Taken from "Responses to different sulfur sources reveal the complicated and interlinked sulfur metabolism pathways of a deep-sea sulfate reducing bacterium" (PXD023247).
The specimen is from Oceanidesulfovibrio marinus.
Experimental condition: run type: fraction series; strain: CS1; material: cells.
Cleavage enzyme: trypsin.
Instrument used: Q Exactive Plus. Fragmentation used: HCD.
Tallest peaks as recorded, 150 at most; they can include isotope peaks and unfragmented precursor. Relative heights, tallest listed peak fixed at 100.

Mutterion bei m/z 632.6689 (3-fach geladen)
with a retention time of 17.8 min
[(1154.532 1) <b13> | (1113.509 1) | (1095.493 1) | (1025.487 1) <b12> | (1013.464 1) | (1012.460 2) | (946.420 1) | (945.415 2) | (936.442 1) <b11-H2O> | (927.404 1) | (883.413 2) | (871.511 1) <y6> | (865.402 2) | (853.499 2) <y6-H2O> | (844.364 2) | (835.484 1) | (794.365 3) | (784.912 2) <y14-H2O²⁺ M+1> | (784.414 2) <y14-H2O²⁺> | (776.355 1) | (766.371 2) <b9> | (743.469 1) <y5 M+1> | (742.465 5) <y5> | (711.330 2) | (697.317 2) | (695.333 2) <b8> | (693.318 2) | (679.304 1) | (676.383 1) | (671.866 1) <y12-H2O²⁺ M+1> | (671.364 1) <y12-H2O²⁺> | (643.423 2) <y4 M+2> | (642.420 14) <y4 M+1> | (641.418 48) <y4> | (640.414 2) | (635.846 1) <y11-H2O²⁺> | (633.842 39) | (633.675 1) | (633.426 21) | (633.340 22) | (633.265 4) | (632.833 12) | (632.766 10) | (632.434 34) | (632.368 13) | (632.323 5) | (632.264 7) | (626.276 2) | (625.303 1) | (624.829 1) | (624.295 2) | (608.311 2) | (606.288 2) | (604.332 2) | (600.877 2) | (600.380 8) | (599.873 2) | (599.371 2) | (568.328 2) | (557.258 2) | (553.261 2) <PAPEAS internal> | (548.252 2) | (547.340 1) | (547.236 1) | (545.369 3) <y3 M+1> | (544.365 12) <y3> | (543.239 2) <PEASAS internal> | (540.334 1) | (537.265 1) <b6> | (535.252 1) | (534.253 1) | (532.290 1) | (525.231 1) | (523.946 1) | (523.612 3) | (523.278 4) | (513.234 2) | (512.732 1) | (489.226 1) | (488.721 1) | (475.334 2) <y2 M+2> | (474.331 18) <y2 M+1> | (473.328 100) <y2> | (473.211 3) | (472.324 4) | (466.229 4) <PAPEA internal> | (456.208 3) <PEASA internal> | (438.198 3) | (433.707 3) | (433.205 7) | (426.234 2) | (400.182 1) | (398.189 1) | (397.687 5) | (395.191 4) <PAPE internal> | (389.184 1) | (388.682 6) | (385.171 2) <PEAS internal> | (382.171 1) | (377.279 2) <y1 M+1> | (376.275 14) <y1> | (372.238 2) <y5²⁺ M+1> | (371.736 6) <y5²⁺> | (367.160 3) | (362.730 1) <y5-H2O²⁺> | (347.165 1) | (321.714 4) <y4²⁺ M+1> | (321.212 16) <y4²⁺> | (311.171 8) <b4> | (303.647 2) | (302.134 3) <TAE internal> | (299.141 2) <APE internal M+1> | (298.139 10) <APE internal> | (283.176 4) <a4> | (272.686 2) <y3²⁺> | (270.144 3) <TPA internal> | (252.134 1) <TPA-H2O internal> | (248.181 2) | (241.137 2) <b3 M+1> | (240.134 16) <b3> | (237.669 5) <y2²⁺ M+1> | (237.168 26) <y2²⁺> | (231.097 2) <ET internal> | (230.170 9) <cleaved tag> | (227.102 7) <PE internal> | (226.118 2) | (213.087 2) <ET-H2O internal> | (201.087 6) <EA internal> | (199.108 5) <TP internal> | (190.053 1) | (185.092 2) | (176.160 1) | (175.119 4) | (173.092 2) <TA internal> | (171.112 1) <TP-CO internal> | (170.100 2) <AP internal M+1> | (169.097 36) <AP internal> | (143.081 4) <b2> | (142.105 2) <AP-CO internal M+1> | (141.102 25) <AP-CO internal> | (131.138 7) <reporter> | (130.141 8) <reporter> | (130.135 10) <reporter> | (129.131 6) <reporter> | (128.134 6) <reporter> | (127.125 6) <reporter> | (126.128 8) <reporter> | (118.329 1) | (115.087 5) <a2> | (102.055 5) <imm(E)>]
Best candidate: AAPAPEASASTAETPAPK[TMT6plex]
Conf.: almost certain, 99%
Mods: a TMT 6/10/11-plex tag on K18
Elemental formula: C79[13C]4H135N20[15N]O29
Calculated monoisotopic mass: 1894.9839 Da
Error: +0.5 ppm
Intensity explained: 63%
Cleavages seen: 12 of 17
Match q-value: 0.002
Organism: Oceanidesulfovibrio marinus
Measured neutral mass: 1894.985 Da